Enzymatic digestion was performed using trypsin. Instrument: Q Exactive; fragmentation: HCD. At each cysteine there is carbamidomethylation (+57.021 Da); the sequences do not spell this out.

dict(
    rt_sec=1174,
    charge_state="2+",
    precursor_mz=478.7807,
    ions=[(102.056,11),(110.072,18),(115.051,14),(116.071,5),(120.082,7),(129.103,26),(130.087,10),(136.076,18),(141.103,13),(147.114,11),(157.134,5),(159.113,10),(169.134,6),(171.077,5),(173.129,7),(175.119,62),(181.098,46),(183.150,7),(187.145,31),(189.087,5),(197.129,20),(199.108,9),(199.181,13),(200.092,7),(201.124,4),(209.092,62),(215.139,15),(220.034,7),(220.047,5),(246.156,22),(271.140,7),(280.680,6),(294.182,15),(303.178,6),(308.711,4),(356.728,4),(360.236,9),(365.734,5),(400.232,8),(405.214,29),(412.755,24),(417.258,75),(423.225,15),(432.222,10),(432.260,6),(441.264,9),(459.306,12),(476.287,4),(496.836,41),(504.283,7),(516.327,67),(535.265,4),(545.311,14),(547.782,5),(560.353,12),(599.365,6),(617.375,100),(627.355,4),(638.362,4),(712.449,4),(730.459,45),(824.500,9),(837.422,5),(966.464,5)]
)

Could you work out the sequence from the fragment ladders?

A precursor at m/z 478.7807 with charge 2+ means a neutral mass of 955.547 Da.

y-ion series, C-terminus onward, starting at 19.018 (water plus a proton):
y1 175.119: +156.101 = R
y? 417.258: +242.139 = a mass that would fit E + L/I, or K + N
y? 516.327: +99.069 = V
y? 617.375: +101.048 = T
y? 730.459: +113.084 = L/I
Remaining mass between the last y ion and MH+: 226.10 = a mass that would fit E + P

Putting the steps together: [226.10]LTV[242.139]R. This is not a full sequence. L stands for leucine or isoleucine, which have the same mass.

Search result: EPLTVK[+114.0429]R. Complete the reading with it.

- EP: calculated 226.095, observed 226.10
- K[+114.0429]: calculated 242.138, observed 242.139
Total: 955.545 Da calculated, 955.547 Da from the precursor.

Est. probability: 0.99
Peak annotations: 102.056 (a1) | 173.129 (TV-CO internal) | 175.119 (y1) | 187.145 (LT-CO internal) | 197.129 (LT-H2O internal) | 199.108 (a2) | 201.124 (TV internal) | 209.092 (b2-H2O) | 215.139 (LT internal) | 356.728 (y5-H2O++) | 365.734 (y5++) | 400.232 (y2-NH3) | 417.258 (y2) | 423.225 (b4-H2O) | 516.327 (y3) | 599.365 (y4-H2O) | 617.375 (y4) | 712.449 (y5-H2O) | 730.459 (y5)